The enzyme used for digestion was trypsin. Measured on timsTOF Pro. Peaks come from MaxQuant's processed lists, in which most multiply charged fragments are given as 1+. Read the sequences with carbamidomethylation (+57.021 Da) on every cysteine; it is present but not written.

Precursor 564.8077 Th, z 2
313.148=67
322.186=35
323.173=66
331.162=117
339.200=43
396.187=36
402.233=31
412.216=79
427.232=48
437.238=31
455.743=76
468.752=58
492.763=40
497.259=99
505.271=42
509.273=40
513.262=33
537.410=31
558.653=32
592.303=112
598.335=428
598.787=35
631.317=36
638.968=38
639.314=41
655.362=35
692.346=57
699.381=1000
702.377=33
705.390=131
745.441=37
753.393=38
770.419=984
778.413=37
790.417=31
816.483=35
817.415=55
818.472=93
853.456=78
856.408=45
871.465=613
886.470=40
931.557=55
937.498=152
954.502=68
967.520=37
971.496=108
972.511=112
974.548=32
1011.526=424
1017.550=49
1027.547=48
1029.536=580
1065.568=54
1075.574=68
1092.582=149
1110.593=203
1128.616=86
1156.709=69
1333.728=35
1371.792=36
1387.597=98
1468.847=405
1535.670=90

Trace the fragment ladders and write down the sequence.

Precursor record: m/z 564.8077 | charge 2+ | neutral mass 1127.601 Da.

y-ion series, C-terminus onward, starting at 19.018 (water plus a proton):
y2 322.186: +303.168 = possibly F + R (order not shown)
y4 598.335: +276.149 = possibly L/I + Y (order not shown)
y5 699.381: +101.046 = T
y6 770.419: +71.038 = A
y7 871.465: +101.046 = T
y8 972.511: +101.046 = T
y9 1029.536: +57.025 = G
Gap from the last y ion to MH+: 99.07 = V

From these steps alone: VGTTAT[gap 276.149][gap 303.168].

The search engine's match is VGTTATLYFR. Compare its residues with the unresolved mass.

LY accounts for the 276.149 gap (calc. 276.147).
FR accounts for the 303.168 gap (calc. 303.170).
Peptide mass: 1127.598 Da (calculated).

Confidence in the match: 0.99
Interpreted peaks: y(5) (699.38); y(6) (770.42); y(7) (871.47); y(9) (1029.54); y(4) (598.34); y(9)-18 (1011.53); GTTA internal (331.16); y(8) (972.51); b(5)-18 (412.22); y(7)-18 (853.46); y(7)-18^2 (427.23); y(6)-17 (753.39); y(2) (322.19); b(6)-18 (513.26)